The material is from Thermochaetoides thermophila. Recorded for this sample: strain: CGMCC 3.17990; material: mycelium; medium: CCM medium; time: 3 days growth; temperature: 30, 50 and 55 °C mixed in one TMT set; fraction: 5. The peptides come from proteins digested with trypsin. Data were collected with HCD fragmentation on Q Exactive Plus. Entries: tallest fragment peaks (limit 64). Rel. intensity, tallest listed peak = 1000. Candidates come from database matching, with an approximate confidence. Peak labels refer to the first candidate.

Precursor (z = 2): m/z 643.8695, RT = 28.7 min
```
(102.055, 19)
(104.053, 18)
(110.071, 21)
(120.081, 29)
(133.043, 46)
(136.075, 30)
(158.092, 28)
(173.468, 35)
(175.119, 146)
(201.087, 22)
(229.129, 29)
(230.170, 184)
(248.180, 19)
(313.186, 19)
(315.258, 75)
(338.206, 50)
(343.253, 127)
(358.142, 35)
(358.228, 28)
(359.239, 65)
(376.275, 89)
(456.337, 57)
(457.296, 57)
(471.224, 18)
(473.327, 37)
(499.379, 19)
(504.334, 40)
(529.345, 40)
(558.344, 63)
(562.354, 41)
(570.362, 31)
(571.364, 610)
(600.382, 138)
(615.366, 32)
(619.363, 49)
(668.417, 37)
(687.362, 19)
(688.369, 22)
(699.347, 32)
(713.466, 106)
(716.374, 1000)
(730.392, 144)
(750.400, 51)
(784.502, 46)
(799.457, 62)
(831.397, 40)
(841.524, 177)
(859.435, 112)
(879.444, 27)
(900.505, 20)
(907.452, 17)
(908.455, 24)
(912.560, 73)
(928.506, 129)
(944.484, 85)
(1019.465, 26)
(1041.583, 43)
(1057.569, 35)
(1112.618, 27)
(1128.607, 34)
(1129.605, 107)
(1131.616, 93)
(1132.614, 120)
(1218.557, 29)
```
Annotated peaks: 716.374 y6, 571.364 b3, 230.170 whole tag, 175.119 y1, 928.506 b6, 343.253 b1, 944.484 y8, 315.258 a1, 359.239 y3, 799.457 b5, 456.337 b2, 1041.583 b7, 831.397 y7, 668.417 b4, 358.142 int(PME), 699.347 y6-NH3, 229.129 y2-NH3, 158.092 y1-NH3, 1112.618 b8, 900.505 a6, 102.055 immonium E, 471.224 int(PMEL), 104.053 immonium M
Top candidate: (tmt)-IIDPMELAR (0.99)
PTMs: a TMT 6/10/11-plex tag on the N-terminus | Formula: C54[13C]4H100N13[15N]O16S | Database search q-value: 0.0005
Likely also present: (tmt)-QVTGDEC(cam)AGAIAQLLR, charge 3, m/z 644.34; its peaks: 457.296 b2, 529.345 y4, 558.344 b3, 600.382 y5, 615.366 b4, 713.466 y6, 730.392 b5, 784.502 y7, 841.524 y8, 859.435 b6, 912.560 y9, 1019.465 b7, 1218.557 b10